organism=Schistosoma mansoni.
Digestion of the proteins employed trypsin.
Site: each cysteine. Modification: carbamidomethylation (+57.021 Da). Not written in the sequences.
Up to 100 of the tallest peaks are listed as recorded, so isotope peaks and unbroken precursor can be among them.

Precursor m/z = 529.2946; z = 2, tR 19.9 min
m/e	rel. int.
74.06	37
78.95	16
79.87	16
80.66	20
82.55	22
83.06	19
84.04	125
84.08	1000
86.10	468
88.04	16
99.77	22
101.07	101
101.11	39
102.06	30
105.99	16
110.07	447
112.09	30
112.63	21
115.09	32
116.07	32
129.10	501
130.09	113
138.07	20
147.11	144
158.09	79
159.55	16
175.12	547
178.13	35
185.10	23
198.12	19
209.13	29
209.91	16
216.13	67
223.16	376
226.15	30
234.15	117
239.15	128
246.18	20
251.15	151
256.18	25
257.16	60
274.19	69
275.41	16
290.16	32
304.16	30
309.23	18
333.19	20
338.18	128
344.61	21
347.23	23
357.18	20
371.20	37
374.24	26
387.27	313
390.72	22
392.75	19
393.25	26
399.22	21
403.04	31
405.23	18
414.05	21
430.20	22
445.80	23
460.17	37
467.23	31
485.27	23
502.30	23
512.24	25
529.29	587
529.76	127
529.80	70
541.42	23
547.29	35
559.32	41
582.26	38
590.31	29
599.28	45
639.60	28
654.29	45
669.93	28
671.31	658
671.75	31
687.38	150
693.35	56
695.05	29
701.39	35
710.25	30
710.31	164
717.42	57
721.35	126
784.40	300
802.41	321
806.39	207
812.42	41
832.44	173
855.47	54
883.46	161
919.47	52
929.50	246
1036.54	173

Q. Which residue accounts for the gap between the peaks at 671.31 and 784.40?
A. It works out to 113.09, which fits leucine or isoleucine (L/I) (residue mass 113.08).

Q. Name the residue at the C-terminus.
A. Arginine, written R.

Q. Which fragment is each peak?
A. 175.12 is y1 +R; 274.19 is y2 +V; 387.27 is y3 +I; 502.30 is y4 +D; 559.32 is y5 +G; 687.38 is y6 +Q; 802.41 is y7 +D; 256.18 is b2 +VR; 371.20 is b3 +D; 671.31 is b6 +QGD; 784.40 is b7 +I; 883.46 is b8 +V; 158.09 is y1-NH3; 257.16 is y2-NH3; 485.27 is y4-NH3; 239.15 is b2-NH3; 654.29 is b6-NH3; 855.47 is a8; 529.29 is p++; 84.04 is immonium Q-NH3; 86.10 is immonium L/I; 88.04 is immonium D; 101.07 is immonium Q; 112.09 is immonium R-NH3; 529.80 is p++ isotope

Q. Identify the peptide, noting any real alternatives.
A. VRDQGDIVR (probable, 90%)

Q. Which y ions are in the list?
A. y1, y2, y3, y4, y5, y6 and y7.

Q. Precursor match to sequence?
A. The calculated m/z is 529.2911, so the error is +6.7 ppm.

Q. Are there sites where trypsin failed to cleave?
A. 1: after R2.

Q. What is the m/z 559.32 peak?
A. At m/z 559.32 the ion is y5, which denotes the last 5 residues (GDIVR), charge 1+.